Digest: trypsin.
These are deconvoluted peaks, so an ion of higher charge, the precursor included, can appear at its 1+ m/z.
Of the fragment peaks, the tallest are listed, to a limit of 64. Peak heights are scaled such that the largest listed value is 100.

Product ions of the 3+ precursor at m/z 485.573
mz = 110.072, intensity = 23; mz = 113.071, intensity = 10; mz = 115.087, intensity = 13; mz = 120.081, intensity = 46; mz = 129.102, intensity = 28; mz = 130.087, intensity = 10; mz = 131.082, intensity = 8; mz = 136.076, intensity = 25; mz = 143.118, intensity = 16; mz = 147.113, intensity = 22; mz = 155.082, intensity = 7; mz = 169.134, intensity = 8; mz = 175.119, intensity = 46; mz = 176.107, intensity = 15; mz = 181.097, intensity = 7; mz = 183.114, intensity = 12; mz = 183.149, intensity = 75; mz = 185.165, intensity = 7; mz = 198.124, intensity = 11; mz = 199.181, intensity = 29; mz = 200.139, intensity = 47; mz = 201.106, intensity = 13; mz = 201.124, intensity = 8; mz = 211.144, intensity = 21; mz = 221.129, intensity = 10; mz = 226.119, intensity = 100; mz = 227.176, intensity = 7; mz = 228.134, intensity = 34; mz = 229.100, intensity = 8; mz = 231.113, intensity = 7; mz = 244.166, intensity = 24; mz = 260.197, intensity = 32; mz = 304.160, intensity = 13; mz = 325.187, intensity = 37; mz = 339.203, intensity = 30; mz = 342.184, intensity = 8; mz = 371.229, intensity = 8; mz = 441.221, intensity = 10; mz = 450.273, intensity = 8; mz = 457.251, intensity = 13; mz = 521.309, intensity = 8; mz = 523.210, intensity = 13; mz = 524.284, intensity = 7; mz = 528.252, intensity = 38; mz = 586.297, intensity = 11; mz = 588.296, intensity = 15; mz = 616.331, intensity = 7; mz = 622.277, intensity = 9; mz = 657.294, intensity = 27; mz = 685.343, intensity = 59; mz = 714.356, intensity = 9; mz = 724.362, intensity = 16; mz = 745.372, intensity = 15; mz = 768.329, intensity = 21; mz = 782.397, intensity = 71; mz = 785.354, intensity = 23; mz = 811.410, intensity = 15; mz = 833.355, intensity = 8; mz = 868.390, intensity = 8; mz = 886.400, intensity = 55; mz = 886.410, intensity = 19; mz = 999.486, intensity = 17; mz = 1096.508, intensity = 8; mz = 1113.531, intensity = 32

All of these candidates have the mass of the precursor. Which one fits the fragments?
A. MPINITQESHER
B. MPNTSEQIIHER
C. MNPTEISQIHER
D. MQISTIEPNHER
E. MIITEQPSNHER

MPINITQESHER, option A. A count of matched b and y ions gives 11 for A, 4 for B, 3 for C, 3 for D and 4 for E.

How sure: 99%
Fragment matches: y1 at 175.119, y2 at 304.160, y3 at 441.221, y4 at 528.252, y5 at 657.294, y6 at 785.354, y7 at 886.400, y8 at 999.486, y9 at 1113.531, b2 at 229.100, b3 at 342.184, y6-17 at 768.329, y7-18 at 868.390, y9-17 at 1096.508, a2 at 201.106, int. PIN at 325.187, H immonium at 110.072